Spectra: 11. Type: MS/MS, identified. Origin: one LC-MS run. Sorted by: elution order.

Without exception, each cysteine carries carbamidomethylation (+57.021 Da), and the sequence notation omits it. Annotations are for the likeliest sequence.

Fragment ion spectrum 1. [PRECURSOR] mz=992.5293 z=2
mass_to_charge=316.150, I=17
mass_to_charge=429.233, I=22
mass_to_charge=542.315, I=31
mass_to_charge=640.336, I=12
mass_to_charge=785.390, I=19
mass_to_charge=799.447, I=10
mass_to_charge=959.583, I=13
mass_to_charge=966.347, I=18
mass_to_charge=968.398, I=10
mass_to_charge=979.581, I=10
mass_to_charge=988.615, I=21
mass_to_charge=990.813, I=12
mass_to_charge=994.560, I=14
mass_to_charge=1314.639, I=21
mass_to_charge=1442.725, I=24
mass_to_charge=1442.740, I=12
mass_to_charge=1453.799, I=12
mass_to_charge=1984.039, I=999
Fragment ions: 1984.039 parent+; 542.315 b5+; 1442.725 y13+; 429.233 b4+; 1314.639 y12+; 785.390 y7+; 316.150 b3+; 799.447 b7+
Interpretation: SEVIIKEDLTAAAYAAYR [90%]
Explained intensity: 90%; Protein: ATPase (D1632_04760, A0A3M7LEJ9)

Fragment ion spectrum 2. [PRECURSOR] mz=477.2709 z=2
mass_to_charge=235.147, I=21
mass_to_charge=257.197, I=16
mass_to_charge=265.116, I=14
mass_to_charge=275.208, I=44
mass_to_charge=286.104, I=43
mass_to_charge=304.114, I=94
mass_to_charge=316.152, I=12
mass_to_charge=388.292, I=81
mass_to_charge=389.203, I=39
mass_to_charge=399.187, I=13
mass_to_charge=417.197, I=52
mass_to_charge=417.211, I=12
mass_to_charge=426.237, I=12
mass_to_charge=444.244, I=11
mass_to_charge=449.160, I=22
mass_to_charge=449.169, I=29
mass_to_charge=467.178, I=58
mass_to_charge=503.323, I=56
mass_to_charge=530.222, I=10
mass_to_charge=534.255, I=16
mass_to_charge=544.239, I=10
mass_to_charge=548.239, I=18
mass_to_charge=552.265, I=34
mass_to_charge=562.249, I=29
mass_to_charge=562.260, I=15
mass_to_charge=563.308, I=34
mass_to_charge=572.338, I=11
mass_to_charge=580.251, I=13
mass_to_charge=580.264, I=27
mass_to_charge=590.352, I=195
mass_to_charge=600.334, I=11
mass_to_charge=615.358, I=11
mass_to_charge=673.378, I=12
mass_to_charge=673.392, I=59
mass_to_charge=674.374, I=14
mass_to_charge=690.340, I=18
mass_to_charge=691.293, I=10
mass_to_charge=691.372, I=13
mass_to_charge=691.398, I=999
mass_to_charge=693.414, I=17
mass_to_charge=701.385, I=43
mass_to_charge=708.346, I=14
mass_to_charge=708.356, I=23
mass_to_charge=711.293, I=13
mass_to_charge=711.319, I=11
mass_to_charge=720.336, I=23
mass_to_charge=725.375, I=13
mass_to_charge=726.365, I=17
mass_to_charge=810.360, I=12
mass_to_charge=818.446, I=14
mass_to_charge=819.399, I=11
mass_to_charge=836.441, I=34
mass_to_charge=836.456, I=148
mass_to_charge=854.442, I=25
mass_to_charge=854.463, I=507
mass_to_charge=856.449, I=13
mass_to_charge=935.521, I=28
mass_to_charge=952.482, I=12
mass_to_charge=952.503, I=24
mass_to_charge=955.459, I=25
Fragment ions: 691.398 y6+; 854.463 y7+; 590.352 y5+; 836.456 y7-H2O+; 304.114 int(TSD); 388.292 y3+; 673.392 y6-H2O+; 467.178 int(YTSD); 503.323 y4+; 417.197 int(TSDI); 275.208 y2+; 286.104 int(TSD-H2O); 235.147 a2+; 548.239 b5-H2O+; 257.197 y2-H2O+; 674.374 y6-NH3+; 316.152 int(SDI); 444.244 int(SDIK); 572.338 y5-H2O+
Interpretation: VYTSDIKK [99%]
Explained intensity: 76%

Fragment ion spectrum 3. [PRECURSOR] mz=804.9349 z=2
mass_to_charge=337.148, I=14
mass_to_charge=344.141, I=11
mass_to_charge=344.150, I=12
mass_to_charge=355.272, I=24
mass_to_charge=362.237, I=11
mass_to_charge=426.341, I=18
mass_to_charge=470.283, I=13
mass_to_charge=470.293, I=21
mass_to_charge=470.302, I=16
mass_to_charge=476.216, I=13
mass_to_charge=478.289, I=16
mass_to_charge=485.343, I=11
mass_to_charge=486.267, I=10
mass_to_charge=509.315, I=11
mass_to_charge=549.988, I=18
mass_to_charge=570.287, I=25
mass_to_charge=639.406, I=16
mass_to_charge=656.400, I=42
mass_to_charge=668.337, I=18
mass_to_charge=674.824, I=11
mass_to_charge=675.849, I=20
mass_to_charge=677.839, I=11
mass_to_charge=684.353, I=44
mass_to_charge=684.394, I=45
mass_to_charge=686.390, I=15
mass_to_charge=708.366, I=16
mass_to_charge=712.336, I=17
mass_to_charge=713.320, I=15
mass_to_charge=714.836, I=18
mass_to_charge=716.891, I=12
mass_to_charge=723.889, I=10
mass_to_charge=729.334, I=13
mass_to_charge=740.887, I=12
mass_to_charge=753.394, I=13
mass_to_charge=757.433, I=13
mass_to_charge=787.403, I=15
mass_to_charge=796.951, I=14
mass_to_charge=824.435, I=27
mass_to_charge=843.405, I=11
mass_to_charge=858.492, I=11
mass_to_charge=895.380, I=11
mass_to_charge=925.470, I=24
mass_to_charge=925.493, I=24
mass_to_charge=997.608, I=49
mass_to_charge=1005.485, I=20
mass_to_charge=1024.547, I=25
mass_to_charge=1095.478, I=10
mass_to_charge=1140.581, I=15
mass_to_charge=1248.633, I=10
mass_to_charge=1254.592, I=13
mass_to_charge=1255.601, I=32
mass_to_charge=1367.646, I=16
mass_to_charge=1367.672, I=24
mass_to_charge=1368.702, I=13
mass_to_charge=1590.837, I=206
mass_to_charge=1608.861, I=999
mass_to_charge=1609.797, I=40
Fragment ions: 1608.861 parent+; 684.394 b6+; 684.353 y12++; 656.400 a6+; 824.435 y7+; 570.287 y10++; 1024.547 y9+; 925.470 y8+; 1367.672 y12+; 355.272 b3+; 470.293 b4+; 1254.592 y11+; 753.394 y6+; 740.887 y13++; 362.237 y3+
Interpretation: KILDDVTANYNSKK [90%]
Explained intensity: 61%; Protein: Outer membrane lipoprotein carrier protein LolA (D1631_10595, A0A3M7LB71)

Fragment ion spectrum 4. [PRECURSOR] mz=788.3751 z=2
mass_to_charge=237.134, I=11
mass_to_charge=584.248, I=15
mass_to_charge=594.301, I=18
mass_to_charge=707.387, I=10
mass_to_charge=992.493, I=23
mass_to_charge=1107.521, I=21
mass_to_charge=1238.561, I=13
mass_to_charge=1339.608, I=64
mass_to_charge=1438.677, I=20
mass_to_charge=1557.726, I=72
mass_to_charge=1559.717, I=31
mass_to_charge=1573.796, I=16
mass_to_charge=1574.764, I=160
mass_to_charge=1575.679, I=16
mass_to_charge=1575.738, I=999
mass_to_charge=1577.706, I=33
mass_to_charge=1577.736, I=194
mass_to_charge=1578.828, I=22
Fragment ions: 1575.738 parent+; 1339.608 y13+; 992.493 y10+; 1107.521 y11+; 1438.677 y14+; 594.301 y6+; 584.248 b5+; 1238.561 y12+; 237.134 b2+; 707.387 y7+
Interpretation: HVTMDGNNLGFTGGR [90%]
Explained intensity: 69%

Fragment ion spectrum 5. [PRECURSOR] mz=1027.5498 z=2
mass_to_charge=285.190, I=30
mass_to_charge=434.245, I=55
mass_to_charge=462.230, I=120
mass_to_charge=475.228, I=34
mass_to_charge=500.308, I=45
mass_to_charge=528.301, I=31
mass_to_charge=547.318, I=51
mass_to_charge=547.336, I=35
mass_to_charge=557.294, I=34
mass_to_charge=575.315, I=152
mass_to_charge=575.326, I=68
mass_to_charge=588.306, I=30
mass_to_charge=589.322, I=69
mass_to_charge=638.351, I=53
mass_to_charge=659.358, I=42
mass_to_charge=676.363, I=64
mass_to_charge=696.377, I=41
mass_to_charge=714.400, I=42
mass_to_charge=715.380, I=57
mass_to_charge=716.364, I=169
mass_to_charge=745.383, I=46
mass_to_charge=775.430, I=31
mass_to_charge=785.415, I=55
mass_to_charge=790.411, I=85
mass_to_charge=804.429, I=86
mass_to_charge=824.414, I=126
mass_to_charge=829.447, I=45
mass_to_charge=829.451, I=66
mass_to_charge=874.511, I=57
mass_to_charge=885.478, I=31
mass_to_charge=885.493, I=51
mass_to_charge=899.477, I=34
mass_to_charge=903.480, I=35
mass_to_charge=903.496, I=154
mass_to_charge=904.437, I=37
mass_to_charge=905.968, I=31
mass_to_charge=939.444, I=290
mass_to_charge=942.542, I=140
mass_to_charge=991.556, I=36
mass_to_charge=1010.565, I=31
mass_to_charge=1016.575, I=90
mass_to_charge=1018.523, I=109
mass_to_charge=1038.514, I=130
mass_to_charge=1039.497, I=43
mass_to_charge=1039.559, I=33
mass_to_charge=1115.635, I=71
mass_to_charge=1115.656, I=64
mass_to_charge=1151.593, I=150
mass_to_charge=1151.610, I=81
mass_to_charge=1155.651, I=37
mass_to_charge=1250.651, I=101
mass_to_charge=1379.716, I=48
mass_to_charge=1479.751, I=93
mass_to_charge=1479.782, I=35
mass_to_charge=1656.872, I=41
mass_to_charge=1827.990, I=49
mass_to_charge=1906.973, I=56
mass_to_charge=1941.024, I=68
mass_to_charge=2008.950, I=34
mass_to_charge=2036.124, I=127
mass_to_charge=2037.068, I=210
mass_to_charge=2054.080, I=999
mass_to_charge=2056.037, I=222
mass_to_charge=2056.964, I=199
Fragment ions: 2054.080 parent+; 939.444 y8+; 903.496 b8+; 575.315 b5+; 1151.593 y10+; 1038.514 y9+; 824.414 y7+; 462.230 b4+; 1018.523 parent-H2O++; 1250.651 y11+; 1016.575 b9+; 804.429 b7+; 1941.024 y17+; 1115.656 b10+; 676.363 b6+; 638.351 y5+; 1479.782 y13+; 885.478 b8-H2O+
Interpretation: IQGYITQVLVDEGQYVTK [99%]
Explained intensity: 49%

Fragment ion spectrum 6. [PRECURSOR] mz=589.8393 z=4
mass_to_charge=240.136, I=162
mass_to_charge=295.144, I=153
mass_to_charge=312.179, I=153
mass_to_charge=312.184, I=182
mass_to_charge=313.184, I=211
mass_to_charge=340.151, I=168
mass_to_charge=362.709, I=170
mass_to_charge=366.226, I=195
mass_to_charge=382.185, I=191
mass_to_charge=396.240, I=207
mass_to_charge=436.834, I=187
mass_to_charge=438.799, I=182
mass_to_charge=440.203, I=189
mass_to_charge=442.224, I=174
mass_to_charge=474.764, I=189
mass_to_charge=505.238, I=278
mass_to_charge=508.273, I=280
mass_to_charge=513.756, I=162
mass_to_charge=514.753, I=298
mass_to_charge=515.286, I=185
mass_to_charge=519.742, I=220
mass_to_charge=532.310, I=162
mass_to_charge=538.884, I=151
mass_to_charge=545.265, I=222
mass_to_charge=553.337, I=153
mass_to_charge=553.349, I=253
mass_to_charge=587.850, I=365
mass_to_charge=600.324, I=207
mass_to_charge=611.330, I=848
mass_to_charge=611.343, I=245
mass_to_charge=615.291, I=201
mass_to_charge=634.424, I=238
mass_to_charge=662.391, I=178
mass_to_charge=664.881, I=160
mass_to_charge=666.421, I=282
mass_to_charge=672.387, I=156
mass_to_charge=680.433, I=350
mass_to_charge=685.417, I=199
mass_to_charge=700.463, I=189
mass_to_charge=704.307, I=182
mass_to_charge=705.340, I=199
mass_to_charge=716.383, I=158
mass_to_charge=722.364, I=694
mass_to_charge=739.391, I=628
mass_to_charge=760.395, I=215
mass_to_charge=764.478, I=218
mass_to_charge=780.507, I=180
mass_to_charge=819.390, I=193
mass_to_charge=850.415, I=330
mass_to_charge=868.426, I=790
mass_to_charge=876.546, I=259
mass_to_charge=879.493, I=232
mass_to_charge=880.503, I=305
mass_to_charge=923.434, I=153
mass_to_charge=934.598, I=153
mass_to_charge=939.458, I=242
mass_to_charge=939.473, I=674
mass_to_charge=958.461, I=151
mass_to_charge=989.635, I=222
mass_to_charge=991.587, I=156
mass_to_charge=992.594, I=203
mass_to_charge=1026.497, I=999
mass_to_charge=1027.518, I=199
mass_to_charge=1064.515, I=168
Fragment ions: 1026.497 y9+; 611.330 y5+; 868.426 y7+; 722.364 y6-NH3+; 739.391 y6+; 850.415 y7-H2O+; 505.238 y9-NH3++; 876.546 b8+; 939.458 y8+; 513.756 y9++; 672.387 y18+++; 312.179 y2+
Interpretation: LIDPVLKPVELLSAEQGIEHR [90%]
Explained intensity: 33%

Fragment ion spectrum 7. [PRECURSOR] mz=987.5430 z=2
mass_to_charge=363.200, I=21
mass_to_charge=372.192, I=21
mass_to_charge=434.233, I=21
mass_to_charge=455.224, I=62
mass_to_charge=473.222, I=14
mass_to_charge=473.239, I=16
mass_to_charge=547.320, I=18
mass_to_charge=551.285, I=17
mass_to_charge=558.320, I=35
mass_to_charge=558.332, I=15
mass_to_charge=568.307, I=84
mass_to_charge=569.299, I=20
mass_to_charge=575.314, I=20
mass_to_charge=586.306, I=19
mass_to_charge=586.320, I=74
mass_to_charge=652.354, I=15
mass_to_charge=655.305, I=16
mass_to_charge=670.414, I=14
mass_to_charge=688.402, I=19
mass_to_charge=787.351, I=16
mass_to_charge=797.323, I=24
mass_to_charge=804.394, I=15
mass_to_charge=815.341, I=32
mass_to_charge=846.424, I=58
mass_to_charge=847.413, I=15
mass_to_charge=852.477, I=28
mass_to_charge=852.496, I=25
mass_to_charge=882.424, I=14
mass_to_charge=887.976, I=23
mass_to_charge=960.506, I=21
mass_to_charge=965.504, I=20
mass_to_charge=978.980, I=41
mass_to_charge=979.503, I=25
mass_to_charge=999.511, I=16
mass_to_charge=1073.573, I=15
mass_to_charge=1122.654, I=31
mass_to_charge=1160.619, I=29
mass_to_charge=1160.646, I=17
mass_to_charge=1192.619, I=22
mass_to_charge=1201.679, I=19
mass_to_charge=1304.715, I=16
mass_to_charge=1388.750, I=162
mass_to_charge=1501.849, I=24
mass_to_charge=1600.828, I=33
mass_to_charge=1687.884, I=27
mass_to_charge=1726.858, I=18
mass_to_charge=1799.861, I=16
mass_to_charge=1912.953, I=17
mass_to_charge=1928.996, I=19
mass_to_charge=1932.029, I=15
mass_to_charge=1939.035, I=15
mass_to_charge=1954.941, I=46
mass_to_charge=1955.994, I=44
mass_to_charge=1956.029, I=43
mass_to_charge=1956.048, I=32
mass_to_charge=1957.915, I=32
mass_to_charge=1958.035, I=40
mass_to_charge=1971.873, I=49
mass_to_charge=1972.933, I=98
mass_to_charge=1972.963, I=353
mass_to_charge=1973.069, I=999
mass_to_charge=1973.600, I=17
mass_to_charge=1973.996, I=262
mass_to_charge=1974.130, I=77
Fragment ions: 1388.750 y13+; 568.307 b6-H2O+; 586.320 b6+; 455.224 b5-H2O+; 1501.849 y14+; 1192.619 y11+; 372.192 b4+; 569.299 b6-NH3+; 575.314 y6+; 965.504 y9+; 688.402 y7+; 473.239 b5+
Interpretation: SGNITLPVNLNYISGNGIK [90%]
Explained intensity: 16%; Protein: RHS repeat protein (D1632_14120, A0A3M7LB16)

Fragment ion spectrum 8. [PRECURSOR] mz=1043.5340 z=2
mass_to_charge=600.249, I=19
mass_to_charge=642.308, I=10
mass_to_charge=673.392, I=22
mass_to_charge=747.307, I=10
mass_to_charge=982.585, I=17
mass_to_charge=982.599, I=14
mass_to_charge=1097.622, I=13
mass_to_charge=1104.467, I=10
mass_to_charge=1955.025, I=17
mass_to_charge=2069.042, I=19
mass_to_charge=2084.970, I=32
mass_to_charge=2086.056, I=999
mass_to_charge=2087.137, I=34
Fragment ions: 2086.056 parent+; 673.392 y6+; 600.249 b5+; 1955.025 y17+; 982.599 y9+; 1097.622 y10+; 1104.467 b9+
Interpretation: MPNQEFEIDPIVVQALDK [90%]
Explained intensity: 90%; Protein: Citrate synthase (D1632_04080, A0A3M7LG39)

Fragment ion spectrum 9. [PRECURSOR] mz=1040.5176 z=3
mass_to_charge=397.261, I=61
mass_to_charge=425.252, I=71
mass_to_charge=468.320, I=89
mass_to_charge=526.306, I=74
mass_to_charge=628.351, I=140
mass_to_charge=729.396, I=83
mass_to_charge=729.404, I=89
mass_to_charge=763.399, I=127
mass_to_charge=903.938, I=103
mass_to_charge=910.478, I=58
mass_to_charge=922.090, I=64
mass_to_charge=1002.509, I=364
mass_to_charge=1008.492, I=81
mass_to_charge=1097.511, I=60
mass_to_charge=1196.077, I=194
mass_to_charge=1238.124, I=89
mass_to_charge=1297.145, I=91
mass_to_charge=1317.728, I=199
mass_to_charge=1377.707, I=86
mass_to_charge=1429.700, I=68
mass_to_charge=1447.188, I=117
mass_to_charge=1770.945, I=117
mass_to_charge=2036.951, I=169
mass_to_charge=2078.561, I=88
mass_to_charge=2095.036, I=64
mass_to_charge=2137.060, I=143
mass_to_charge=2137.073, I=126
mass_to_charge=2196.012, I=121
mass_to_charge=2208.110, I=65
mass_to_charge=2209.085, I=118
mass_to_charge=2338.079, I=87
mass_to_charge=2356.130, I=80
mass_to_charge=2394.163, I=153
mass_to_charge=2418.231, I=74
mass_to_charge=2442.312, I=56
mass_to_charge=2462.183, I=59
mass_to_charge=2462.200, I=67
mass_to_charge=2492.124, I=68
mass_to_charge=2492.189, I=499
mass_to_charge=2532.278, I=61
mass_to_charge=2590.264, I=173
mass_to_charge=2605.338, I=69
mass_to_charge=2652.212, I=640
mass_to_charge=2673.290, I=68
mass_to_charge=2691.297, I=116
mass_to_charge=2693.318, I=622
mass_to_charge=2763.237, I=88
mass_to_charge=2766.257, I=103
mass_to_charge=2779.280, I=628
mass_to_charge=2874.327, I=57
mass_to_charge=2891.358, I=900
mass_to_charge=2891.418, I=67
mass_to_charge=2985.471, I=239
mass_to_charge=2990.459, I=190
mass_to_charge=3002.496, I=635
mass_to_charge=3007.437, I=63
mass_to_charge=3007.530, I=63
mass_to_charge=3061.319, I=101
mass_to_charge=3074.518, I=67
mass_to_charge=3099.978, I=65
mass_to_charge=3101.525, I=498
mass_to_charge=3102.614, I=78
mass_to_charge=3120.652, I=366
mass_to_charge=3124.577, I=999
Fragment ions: 2652.212 y23+; 2492.189 y22+; 1196.077 y21++; 2036.951 y17+; 628.351 b5+; 763.399 y7+; 1447.188 y25++; 468.320 b4+; 2763.237 y24-NH3+; 729.396 b6+; 2095.036 b18+; 910.478 y8+
Interpretation: IIIQCTPVGTFPHIEDCLDFPFEGVSK [90%]
Explained intensity: 20%

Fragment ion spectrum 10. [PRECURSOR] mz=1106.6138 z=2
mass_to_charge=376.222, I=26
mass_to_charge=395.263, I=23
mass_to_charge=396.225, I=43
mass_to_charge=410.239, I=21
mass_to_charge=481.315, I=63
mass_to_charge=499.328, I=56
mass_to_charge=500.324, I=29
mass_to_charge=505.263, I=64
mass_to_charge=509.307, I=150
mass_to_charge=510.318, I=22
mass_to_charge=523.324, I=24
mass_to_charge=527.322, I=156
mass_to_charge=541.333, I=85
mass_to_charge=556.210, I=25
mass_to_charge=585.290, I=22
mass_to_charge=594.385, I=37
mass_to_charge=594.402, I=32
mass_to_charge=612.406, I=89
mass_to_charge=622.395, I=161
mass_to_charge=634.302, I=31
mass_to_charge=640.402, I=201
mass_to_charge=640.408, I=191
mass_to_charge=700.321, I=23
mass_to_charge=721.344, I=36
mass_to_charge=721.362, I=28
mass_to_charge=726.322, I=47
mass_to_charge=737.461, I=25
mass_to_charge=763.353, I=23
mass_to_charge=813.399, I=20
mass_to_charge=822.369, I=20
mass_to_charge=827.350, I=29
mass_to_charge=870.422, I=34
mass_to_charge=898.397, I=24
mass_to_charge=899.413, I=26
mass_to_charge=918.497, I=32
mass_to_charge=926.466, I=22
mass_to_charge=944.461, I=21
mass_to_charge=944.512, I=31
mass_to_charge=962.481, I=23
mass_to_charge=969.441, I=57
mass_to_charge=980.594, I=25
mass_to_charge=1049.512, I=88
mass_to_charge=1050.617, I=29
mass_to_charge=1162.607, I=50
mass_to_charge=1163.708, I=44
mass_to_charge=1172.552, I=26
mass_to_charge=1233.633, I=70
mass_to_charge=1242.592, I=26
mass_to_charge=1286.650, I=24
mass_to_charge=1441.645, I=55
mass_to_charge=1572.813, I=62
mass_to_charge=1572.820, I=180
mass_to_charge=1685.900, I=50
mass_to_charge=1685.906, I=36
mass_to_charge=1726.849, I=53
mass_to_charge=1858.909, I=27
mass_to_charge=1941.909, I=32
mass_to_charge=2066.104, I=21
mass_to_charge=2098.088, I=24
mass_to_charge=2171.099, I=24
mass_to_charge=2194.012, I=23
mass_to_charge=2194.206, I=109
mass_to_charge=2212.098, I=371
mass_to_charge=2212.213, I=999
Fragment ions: 2212.213 parent+; 640.402 b7+; 622.395 b7-H2O+; 527.322 b6+; 509.307 b6-H2O+; 612.406 a7+; 1049.512 y9+; 1233.633 y11+; 505.263 y4+; 1572.813 y14+; 499.328 a6+; 1162.607 y10+; 1685.900 y15+; 1163.708 b12+; 396.225 b5-H2O+; 721.344 y6+; 634.302 y5+; 1050.617 b11+; 376.222 y3+; 737.461 b8+; 962.481 y8+; 2066.104 b20+; 944.461 y8-H2O+
Interpretation: VGGISILPELALSQLSEEQTK [99%]
Explained intensity: 55%; Protein: LysR family transcriptional regulator (D1631_04525, A0A3M7TE36)

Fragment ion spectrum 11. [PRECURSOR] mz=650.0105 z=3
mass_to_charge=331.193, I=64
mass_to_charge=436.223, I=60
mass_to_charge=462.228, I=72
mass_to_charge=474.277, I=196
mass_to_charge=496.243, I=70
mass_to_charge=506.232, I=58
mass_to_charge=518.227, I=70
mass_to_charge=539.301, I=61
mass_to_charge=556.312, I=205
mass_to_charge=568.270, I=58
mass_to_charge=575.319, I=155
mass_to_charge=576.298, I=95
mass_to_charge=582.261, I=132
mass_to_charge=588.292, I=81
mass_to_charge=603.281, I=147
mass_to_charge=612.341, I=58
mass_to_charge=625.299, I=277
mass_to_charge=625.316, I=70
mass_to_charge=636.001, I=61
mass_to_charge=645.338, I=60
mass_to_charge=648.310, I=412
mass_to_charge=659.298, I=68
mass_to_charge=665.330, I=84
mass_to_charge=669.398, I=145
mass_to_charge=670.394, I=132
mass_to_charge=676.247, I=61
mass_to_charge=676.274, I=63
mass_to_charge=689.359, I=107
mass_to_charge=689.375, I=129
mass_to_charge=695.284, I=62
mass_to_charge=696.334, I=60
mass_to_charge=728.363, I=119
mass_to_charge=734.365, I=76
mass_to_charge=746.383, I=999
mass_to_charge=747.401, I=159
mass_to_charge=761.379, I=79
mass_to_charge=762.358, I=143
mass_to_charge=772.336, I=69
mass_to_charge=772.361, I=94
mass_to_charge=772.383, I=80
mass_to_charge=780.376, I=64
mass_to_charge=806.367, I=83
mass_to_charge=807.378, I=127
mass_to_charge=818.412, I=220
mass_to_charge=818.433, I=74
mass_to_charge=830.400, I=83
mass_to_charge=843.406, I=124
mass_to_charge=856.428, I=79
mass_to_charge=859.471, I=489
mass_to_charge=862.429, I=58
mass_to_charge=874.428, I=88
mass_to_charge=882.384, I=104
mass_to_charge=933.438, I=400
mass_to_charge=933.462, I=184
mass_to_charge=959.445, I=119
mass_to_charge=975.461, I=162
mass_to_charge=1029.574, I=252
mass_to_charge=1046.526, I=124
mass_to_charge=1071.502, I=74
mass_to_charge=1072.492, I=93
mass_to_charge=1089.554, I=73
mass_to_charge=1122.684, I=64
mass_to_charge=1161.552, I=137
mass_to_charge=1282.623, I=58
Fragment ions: 746.383 y7+; 859.471 y8+; 1029.574 y10+; 474.277 y4+; 575.319 y5+; 959.445 b9-NH3+; 728.363 y7-H2O+; 689.359 y6+; 806.367 b7+; 1089.554 b10+; 676.247 b6-NH3+
Interpretation: SNVYDNILGLIGNTPMVK [90%]
Explained intensity: 31%

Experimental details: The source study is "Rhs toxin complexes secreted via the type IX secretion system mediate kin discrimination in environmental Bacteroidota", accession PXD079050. Sampled organism(s): Chryseobacterium nematophagum. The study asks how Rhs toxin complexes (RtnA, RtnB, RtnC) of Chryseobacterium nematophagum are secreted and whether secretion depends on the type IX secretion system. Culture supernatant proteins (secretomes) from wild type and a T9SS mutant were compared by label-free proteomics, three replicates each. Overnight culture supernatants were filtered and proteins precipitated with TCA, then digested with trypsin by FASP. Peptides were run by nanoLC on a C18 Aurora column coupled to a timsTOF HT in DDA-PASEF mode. Conditions of this sample: material: culture supernatant (secreted proteins); time: overnight culture; extract: TCA precipitation. Protein cleavage by trypsin. Recorded on timsTOF HT.